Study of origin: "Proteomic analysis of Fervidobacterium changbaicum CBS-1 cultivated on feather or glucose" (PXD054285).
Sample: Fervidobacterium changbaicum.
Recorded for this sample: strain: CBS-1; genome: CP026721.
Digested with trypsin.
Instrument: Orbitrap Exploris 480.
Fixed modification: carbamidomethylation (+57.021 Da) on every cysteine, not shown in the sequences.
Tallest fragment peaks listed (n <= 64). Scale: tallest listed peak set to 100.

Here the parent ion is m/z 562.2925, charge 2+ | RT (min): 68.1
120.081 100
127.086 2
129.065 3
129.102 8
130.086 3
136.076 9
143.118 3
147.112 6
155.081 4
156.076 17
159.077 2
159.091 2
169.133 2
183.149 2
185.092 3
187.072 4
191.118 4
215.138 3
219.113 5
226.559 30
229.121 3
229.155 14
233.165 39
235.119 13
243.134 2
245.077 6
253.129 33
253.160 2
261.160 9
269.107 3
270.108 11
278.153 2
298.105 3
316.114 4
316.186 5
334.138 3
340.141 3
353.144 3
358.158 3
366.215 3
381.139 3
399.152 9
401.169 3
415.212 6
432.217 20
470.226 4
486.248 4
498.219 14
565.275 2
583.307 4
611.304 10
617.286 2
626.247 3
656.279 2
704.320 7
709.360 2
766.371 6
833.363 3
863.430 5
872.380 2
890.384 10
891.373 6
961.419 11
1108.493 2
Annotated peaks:
y1+: 156.076
y2+: 253.129
y3+: 366.215
y6+: 709.360
y7+: 766.371
y8+: 863.430
y8++: 432.217
b2+: 261.160
y2-H2O+: 235.119
a2+: 233.165
internal PG-CO: 127.086
internal PG: 155.081
internal DE: 245.077
internal PGD: 270.108
internal PGDE: 399.152
internal GDEV: 401.169
internal PGDEV: 498.219
internal PGDEVI: 611.304
imm F: 120.081
Call: FLPGDEVIPH
Match confidence: very high, 99%
Not ruled out: none found
Modifications: none
Calculated monoisotopic mass: 1122.5710 Da
Mass error: -0.5 ppm
Share of listed intensity explained: 59%
Bonds covered: 6 of 9
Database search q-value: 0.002
From protein: Amidohydrolase (CBS1_01165, A0ABX5QUK1)
Location: 341-350
Precursor neutral mass: 1122.570 Da
Peptide ends: one end was not made by the enzyme
Residues whose order the peaks leave open: F1-L2, D5-V7